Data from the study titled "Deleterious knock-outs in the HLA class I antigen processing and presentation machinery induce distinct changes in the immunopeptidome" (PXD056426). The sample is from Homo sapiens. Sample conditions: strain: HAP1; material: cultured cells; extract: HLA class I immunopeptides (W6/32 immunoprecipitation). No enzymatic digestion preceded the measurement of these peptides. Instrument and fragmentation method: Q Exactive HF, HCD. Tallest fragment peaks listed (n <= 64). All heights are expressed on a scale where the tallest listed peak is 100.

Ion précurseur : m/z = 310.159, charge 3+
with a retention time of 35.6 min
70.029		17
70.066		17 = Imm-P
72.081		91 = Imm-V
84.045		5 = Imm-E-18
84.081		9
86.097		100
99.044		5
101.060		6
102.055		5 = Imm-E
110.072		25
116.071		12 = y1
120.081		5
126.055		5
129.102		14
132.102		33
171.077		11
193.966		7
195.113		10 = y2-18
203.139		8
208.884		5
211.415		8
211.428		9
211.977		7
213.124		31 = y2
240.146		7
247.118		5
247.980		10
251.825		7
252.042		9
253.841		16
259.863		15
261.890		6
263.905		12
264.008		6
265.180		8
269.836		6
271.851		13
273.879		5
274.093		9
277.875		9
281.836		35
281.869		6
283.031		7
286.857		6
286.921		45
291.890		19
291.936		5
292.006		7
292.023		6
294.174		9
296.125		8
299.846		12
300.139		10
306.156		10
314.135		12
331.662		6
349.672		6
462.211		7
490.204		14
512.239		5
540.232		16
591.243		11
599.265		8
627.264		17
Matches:
* TTPEVTSPP (leaning)
Measured neutral mass: 927.455 Da